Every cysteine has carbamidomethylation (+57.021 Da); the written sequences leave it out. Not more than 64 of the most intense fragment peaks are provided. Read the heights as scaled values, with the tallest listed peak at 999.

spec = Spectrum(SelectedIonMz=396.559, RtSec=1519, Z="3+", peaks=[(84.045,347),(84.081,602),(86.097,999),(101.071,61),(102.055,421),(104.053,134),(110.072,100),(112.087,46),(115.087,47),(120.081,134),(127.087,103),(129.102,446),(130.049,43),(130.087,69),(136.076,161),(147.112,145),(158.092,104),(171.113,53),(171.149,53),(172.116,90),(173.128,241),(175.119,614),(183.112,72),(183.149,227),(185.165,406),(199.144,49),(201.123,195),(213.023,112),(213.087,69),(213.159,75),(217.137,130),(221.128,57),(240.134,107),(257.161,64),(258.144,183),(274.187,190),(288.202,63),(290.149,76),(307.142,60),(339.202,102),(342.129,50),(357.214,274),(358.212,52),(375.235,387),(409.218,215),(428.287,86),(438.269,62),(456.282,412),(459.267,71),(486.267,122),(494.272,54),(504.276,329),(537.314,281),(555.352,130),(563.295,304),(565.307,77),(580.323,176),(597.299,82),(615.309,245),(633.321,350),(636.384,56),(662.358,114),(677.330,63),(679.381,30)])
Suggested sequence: KEVVVEETVR
Reliability: 0.99
Formula: C51H90N14O18
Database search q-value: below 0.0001
Precursor neutral mass: 1186.655 Da
Residues whose order the peaks leave open: K1-E2
Peak identities: 84.05 imm(E-H2O) | 84.08 imm(K-NH3) | 102.06 imm(E) | 112.09 imm(R-NH3) | 158.09 y1-NH3 | 175.12 y1 | 240.13 b2-H2O | 257.16 y2-NH3 | 258.14 b2 | 274.19 y2 | 339.20 b3-H2O | 357.21 b3 | 358.21 y3-NH3 | 375.24 y3 | 428.29 a4 | 438.27 b4-H2O | 456.28 b4 | 486.27 y4-H2O | 504.28 y4 | 555.35 b5 | 615.31 y5-H2O | 633.32 y5

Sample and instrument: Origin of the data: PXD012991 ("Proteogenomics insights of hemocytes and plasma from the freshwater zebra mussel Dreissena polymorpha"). Taxon: Dreissena polymorpha. The digest was prepared with trypsin. Tandem mass spectra were obtained on Q Exactive.